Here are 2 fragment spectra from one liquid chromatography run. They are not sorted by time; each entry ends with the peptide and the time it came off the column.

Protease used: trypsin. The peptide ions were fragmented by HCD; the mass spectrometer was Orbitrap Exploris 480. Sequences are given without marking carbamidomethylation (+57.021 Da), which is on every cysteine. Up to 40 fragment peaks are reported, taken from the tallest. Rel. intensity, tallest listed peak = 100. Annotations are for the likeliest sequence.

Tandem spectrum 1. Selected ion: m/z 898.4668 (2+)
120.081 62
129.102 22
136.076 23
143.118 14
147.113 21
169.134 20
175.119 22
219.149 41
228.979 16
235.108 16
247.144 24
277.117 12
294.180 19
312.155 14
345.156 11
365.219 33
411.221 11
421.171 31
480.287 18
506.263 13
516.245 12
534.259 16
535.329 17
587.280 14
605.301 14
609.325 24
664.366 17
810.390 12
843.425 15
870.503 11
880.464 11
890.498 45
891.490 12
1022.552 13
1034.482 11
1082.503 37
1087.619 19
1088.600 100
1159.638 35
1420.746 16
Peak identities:
120.081 → immonium F
129.102 → y1-H2O
136.076 → immonium Y
147.113 → y1
219.149 → a2
235.108 → YA internal
247.144 → b2
277.117 → FE internal
411.221 → PALQ[Deamidated] internal
609.325 → y5
890.498 → y8
1088.600 → y10
1159.638 → y11
1420.746 → y14
Top hit: VFEGGFAPTPALQ[Deamidated]YAVK - 99%
Eluted at 64.0 min

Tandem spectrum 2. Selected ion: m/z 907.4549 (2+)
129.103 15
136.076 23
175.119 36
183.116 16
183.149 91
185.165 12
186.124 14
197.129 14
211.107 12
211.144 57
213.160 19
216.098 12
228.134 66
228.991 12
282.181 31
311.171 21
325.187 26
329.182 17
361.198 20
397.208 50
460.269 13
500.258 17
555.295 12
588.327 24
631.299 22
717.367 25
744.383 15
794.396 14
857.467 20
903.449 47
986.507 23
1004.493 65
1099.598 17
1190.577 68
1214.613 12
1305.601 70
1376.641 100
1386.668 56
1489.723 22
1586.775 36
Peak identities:
175.119 → y1
197.129 → b2-H2O
311.171 → b3-H2O
329.182 → b3
500.258 → y4
631.299 → y5
744.383 → y6
857.467 → y7
986.507 → y8
1099.598 → y9
1214.613 → y10
1386.668 → y12
Top hit: ITNVGDDLELIMSHTR - 95%
Eluted at 75.9 min